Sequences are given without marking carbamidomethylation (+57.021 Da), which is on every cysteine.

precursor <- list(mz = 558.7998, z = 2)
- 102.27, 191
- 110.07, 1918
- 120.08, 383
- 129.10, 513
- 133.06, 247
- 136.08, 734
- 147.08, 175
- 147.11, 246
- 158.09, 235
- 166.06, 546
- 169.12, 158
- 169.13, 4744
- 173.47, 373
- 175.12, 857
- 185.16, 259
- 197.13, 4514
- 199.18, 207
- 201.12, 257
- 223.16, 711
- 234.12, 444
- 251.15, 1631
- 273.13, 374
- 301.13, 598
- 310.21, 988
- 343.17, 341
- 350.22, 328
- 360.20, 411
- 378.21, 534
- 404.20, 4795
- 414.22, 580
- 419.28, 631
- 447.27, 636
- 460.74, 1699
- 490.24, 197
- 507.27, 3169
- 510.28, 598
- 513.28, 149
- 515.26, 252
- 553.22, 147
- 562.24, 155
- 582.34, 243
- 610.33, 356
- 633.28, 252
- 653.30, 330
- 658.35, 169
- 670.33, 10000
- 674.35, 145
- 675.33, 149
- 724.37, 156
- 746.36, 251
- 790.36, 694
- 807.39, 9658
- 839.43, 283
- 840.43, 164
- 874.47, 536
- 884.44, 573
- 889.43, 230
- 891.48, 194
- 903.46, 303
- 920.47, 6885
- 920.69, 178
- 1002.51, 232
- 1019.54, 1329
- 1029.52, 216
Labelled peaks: 110.07 = H immonium, 120.08 = F immonium, 136.08 = Y immonium, 158.09 = y_1-NH3, 169.13 = a_2, 175.12 = y_1, 197.13 = b_2, 223.16 = internal LH-CO, 251.15 = internal LH, 273.13 = internal HY-CO, 301.13 = internal HY, 310.21 = b_3, 343.17 = y_3-NH3, 350.22 = internal VLH, 360.20 = y_3, 404.20 = y_6^2+, 414.22 = internal LHY, 419.28 = a_4, 447.27 = b_4, 460.74 = y_7^2+, 490.24 = y_4-NH3, 507.27 = y_4, 510.28 = y_8^2+, 513.28 = internal VLHY, 562.24 = internal HYFN, 582.34 = a_5, 610.33 = b_5, 653.30 = y_5-NH3, 670.33 = y_5, 790.36 = y_6-NH3, 807.39 = y_6, 920.47 = y_7, 1002.51 = y_8-NH3, 1019.54 = y_8
Proposed peptide: PVLHYFNAR (confidence 99%)
PTMs: none
Calculated mass: 1115.5876 Da
Explained intensity: 88%
Backbone bonds with an ion: 7 of 8
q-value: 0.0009
Measured neutral mass: 1115.585 Da
Order taken from the database: N7-A8

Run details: Organism of origin: Mus musculus. Protease for the digest: trypsin. Mass spectrometer: Orbitrap Fusion. Fragmentation method: HCD.